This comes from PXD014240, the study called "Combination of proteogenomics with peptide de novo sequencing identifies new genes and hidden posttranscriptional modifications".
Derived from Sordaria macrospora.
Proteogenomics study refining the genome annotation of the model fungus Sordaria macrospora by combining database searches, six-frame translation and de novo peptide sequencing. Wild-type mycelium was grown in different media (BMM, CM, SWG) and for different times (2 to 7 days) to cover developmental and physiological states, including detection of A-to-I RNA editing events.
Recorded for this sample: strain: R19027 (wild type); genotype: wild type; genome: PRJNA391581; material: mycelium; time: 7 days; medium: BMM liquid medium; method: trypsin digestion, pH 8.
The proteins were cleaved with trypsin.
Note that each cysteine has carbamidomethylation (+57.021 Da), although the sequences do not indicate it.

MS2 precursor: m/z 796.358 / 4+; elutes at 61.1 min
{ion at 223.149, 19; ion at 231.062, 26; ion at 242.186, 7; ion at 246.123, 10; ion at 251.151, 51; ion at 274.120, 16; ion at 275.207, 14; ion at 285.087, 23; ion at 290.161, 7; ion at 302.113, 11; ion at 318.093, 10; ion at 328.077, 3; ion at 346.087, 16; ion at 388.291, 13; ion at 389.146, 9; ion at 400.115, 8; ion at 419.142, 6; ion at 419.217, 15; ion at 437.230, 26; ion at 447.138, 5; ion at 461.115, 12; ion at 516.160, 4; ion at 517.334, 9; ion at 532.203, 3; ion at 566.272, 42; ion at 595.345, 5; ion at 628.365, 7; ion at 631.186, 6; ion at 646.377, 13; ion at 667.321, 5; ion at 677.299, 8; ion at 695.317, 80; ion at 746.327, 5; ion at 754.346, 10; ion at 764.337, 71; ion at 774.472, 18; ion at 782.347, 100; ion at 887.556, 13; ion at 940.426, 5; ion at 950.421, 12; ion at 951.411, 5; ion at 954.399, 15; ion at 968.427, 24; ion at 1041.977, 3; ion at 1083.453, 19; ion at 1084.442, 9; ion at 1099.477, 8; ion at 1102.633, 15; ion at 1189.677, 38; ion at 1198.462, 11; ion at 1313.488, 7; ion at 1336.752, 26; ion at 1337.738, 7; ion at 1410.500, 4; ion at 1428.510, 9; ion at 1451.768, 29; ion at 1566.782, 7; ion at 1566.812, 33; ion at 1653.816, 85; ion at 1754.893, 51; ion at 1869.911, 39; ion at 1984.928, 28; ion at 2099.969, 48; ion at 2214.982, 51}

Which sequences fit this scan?
HLWEESWDDDDTSDDFSSQLKEELKK (0.99)

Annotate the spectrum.
275.207 y2, 388.291 y3, 517.334 y4, 646.377 y5, 774.472 y6, 887.556 y7, 1102.633 y9, 1189.677 y10, 595.345 y10²⁺, 1336.752 y11, 1451.768 y12, 1566.812 y13, 1653.816 y14, 1754.893 y15, 1869.911 y16, 1984.928 y17, 2099.969 y18, 2214.982 y19, 251.151 b2, 437.230 b3, 566.272 b4, 695.317 b5, 782.347 b6, 968.427 b7, 1083.453 b8, 1198.462 b9, 1313.488 b10, 1428.510 b11, 628.365 y5-H2O, 1041.977 y18-NH3²⁺, 1099.477 y19-NH3²⁺, 419.217 b3-H2O, 677.299 b5-H2O, 764.337 b6-H2O, 950.421 b7-H2O, 1410.500 b11-H2O, 667.321 a5, 940.426 a7, 231.062 int(DD), 242.186 int(LK), 246.123 int(SW-CO), 274.120 int(SW), 302.113 int(WD), 318.093 int(SDD), 346.087 int(DDD), 389.146 int(SWD), 419.142 int(DDTS), 447.138 int(DDDT), 461.115 int(DDDD), 532.203 int(WEES)

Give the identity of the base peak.
The m/z 782.347 peak is b6, meaning the first 6 residues (HLWEES), charge 1+.

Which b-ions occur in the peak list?
b2, b3, b4, b5, b6, b7, b8, b9, b10 and b11.